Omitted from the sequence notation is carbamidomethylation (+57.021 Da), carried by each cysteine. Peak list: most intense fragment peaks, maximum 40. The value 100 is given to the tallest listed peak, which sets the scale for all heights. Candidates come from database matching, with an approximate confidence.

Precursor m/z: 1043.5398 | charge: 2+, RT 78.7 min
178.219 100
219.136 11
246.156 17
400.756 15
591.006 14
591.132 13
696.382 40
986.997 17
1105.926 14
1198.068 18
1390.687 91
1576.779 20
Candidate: LPGK[GG]WPFSLSEQQLDAR (90%)
PTMs: a diglycine remnant of ubiquitin on K4; Molecular formula: C94H144N26O28; Precursor error: +0.3 ppm; Matched intensity: 50%; Backbone bonds with an ion: 4 of 16; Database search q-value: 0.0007; Organism: Homo sapiens; Measured neutral mass: 2085.065 Da; Stretches of unproven order: P2-K4, P6-D15, A16-R17
Peaks accounted for:
178.219 100 n/a
219.136 11 n/a
246.156 17 y2
400.756 15 n/a
591.006 14 n/a
591.132 13 n/a
696.382 40 b5
986.997 17 y16^2+
1105.926 14 n/a
1198.068 18 n/a
1390.687 91 y12
1576.779 20 y13

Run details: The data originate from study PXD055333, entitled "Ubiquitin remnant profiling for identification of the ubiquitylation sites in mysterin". This one is from Homo sapiens. Sample conditions: strain: HEK293T; material: cells; genotype: mysterin RING finger mutant (H4014N) overexpression; extract: K-ε-GG ubiquitin remnant peptide enrichment. Cleavage enzyme: trypsin. Recorded with HCD fragmentation (instrument: Orbitrap Fusion Lumos).